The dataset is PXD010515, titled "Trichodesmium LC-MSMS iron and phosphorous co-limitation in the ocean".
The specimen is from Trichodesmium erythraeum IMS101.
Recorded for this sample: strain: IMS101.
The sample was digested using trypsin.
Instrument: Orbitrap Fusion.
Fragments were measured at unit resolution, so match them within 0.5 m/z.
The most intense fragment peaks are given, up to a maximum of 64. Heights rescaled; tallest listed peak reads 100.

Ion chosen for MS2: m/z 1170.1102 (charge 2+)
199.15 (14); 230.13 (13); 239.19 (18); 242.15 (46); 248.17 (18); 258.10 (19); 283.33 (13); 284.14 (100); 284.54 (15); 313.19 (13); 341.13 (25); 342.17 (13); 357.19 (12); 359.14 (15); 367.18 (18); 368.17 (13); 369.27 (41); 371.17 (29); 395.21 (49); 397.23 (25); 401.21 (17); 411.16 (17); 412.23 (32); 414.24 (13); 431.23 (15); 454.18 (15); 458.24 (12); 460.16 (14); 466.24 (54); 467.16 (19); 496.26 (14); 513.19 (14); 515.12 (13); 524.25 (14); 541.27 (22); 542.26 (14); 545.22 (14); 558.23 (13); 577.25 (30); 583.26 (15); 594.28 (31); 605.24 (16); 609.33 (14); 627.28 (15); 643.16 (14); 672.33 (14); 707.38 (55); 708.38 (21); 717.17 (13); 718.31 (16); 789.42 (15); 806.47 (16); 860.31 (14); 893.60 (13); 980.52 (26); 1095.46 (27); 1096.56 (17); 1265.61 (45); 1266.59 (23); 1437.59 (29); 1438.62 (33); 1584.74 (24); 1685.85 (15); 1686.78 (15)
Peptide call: IGLIQETFGDGLDSSVLQAFTK (near certain, 99%)
Mods: none
Elemental formula: C105H167N25O35
Theoretical neutral mass: 2338.2056 Da
Mass error: +0.1 ppm
Share of listed intensity explained: 53%
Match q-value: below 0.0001
Source protein: Glutamyl-tRNA(Gln) amidotransferase subunit A (gatA, Q113L8)
Protein positions: 260-281
Order taken from the database: I1-L3, Q5-E6, G9-D10, T21-K22
Marked peaks: 230.13: y2-H2O; 248.17: y2; 284.14: b3; 369.27: a4; 395.21: y3; 397.23: b4; 466.24: y4; 467.16: y4 iso1; 577.25: y5-NH3; 594.28: y5; 605.24: y11^2+; 707.38: y6; 708.38: y6 iso1; 789.42: y7-NH3; 806.47: y7; 893.60: y8; 980.52: y9; 1095.46: y10; 1096.56: y10 iso1; 1265.61: y12; 1266.59: y12 iso1; 1437.59: y14; 1584.74: y15; 1685.85: y16; 1686.78: y16 iso1